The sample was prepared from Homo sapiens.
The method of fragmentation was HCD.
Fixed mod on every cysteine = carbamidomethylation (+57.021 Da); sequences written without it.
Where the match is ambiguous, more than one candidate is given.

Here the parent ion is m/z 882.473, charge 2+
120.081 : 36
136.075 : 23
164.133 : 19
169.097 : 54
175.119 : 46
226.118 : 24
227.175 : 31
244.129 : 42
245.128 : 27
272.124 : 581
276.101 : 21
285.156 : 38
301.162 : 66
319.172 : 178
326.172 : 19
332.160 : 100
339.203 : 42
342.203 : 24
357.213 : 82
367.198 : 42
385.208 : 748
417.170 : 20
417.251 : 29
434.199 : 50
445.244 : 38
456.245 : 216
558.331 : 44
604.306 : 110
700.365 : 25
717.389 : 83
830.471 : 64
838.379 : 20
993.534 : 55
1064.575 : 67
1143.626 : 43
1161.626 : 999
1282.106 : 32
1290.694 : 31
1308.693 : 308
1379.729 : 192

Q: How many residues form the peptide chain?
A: It has 16 residues.

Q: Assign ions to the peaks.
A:
| m/z | ion |
|---|---|
| 175.119 | y1 |
| 319.172 | y3 |
| 434.199 | y4 |
| 604.306 | y6 |
| 717.389 | y7 |
| 830.471 | y8 |
| 993.534 | y9 |
| 1064.575 | y10 |
| 1161.626 | y11 |
| 1308.693 | y12 |
| 1379.729 | y13 |
| 272.124 | b2 |
| 385.208 | b3 |
| 456.245 | b4 |
| 700.365 | b6 |
| 301.162 | y3-H2O |
| 417.170 | y4-NH3 |
| 1290.694 | y12-H2O |
| 367.198 | b3-H2O |
| 244.129 | a2 |
| 357.213 | a3 |
| 169.097 | int. PA |
| 227.175 | int. LL |
| 245.128 | int. FP |
| 332.160 | int. PAY |
| 445.244 | int. PAYL |
| 558.331 | int. PAYLL |
| 120.081 | imm F |
| 136.075 | imm Y |

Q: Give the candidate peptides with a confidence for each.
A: [+43.0058]-DLLAFPAYLLGIDSGR (99%)

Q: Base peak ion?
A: What appears at m/z 1161.626 is y11, namely the last 11 residues (PAYLLGIDSGR), charge 1+.

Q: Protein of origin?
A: Unconventional myosin-If (MYO1F, O00160), residues 301 to 316.